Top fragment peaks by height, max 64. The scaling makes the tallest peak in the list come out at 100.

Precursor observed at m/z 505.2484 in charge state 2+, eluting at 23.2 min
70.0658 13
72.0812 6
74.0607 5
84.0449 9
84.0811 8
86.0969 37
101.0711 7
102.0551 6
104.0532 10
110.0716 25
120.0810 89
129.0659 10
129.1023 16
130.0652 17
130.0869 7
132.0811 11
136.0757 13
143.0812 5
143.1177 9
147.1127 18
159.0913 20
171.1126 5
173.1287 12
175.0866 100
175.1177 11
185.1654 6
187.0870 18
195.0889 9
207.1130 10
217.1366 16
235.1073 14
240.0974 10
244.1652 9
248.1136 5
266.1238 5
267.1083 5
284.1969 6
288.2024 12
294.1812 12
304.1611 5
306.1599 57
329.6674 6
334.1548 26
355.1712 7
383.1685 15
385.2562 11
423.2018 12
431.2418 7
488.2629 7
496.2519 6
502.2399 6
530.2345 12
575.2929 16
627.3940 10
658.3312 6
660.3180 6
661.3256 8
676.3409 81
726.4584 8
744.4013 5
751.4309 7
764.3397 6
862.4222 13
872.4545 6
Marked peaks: 147.1127 y1 +K | 294.1812 y2 +F | 431.2418 y3 +H | 488.2629 y4 +G | 575.2929 y5 +S | 676.3409 y6 +T | 862.4222 y7 +W | 334.1548 b2 +FW | 129.1023 y1-H2O | 130.0869 y1-NH3 | 658.3312 y6-H2O | 329.6674 y6-H2O++ | 423.2018 y7-NH3++ | 306.1599 a2 | 195.0889 GH internal | 383.1685 TSGH internal | 74.0607 immonium T | 84.0811 immonium K-NH3 | 110.0716 immonium H | 120.0810 immonium F | 159.0913 immonium W
Call: FWTSGHFK, 0.99
Modified residues: none
Formula: C50H64N12O11
Precursor error: +0.5 ppm
Bonds covered: 7 of 7
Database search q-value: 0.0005
Protein match: C-type lectin domain-containing protein (PSYICH_LOCUS13351, A0A9P0D7W0)
Measured neutral mass: 1008.482 Da
Residues the ladder does not order: none

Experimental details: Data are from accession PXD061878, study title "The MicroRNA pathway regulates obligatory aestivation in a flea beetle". Organism: Psylliodes chrysocephalus. Sample conditions: material: whole body, adult females (pool of 4). Protease used: trypsin. These are HCD spectra acquired on Q Exactive.